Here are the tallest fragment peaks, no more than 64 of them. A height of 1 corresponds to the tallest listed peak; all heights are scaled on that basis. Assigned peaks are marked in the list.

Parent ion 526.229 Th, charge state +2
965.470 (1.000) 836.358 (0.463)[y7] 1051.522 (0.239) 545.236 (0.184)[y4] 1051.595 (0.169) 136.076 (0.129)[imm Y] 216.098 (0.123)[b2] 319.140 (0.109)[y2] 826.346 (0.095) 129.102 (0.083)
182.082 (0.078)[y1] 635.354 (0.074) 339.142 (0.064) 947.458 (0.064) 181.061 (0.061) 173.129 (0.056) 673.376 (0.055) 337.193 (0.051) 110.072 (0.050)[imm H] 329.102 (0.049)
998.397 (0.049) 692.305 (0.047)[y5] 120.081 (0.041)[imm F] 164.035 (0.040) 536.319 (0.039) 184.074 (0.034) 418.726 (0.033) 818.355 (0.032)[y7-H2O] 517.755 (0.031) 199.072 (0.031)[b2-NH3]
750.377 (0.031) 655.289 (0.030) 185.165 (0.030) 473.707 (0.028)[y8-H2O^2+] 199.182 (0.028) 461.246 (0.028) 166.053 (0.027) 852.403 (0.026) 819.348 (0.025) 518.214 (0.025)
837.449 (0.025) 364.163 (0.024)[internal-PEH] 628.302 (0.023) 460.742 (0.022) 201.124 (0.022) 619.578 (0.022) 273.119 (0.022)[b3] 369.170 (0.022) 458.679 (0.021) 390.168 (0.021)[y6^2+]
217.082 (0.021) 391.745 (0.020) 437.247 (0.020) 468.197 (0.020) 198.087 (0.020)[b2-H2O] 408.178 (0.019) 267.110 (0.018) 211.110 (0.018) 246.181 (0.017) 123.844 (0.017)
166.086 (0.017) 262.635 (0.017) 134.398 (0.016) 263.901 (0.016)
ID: SQGSFPEHY
Probability correct: 99%
PTMs: none
Formula: C47H62N12O16
Calculated mass: 1050.4407 Da
Backbone bonds with an ion: 6 of 8
Protein: Rho-related GTP-binding protein RhoF (RHOF, Q9HBH0)

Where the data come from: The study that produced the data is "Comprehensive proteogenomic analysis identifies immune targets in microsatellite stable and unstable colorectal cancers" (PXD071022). Organism of origin: Homo sapiens. The sample: material: primary tumor tissue (colon); clinical group: colorectal adenocarcinoma; extract: HLA class I peptides (W6/32 immunoprecipitation). The analysis was done without digesting the sample with a protease. Mass spectrometer: Orbitrap Ascend.